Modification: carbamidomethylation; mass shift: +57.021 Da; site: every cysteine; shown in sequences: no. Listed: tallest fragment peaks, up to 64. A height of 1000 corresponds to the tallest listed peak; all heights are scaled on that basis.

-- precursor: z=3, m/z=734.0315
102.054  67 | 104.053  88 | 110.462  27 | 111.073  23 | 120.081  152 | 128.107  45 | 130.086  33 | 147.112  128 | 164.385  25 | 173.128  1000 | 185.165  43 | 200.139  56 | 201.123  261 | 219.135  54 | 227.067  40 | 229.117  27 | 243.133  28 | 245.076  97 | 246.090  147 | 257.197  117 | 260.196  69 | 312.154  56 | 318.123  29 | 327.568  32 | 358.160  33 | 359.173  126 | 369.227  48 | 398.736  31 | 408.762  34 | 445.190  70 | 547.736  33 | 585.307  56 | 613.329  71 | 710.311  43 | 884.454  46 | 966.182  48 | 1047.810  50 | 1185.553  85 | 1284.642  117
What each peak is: 147.112 (y_1 +K), 260.196 (y_2 +I), 613.329 (y_5 +HSE), 1284.642 (y_11), 201.123 (b_2 +SL), 445.190 (b_4 +ED), 130.086 (y_1-17), 312.154 (b_3-18), 173.128 (a_2), 227.067 (internal-ED-18), 229.117 (internal-DI), 243.133 (internal-LE), 245.076 (internal-ED), 246.090 (internal-MN), 358.160 (internal-LED), 359.173 (internal-IMN), 102.054 (imm E), 104.053 (imm M)
Suggested sequence: SLEDIMNLVTDENIHSEIK (prob. 0.90)
Chemical formula: C93H154N24O35S; Backbone bonds with an ion: 6 of 18; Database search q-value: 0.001; Source protein: SpoVT-AbrB domain-containing protein (HMPREF9195_01670, A0AA87TGB5); Position in protein: 49-67; Neutral mass: 2199.073 Da

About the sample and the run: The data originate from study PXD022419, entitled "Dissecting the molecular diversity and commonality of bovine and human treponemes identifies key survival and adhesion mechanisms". The sample: material: cell pellet. Digestion protease: trypsin. Instrument used: Q Exactive.